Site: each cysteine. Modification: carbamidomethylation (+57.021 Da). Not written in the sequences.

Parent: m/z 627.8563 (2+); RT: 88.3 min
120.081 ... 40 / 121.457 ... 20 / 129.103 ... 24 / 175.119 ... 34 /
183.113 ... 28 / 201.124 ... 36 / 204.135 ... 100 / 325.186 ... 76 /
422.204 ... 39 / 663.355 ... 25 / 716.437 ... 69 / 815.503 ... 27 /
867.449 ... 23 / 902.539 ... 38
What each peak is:
129.103  y(1)-H2O
183.113  LS-H2O internal
201.124  LS internal
204.135  y(2)
422.204  b(5)-H2O
716.437  y(7)
815.503  y(8)
867.449  b(9)
902.539  y(9)
Proposed peptide: [Gln->pyro-Glu]-QGALSVTNLAIGK
Reliability: probable, 90%
Next best: none
Mods: cyclisation to pyroglutamate on the N-terminus | Calculated mass: 1253.6980 Da | Explained intensity: 66% | Bond coverage: 5 of 12 | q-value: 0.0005 | Neutral mass: 1253.698 Da | Order taken from the database: Q1-L4, T7-L9, A10-I11, G12-K13

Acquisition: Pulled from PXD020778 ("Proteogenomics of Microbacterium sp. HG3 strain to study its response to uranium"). In terms of species, the sample is from Microbacterium sp. Experimental condition: strain: HG3. Protein cleavage by trypsin. Tandem mass spectra were obtained on Q Exactive HF.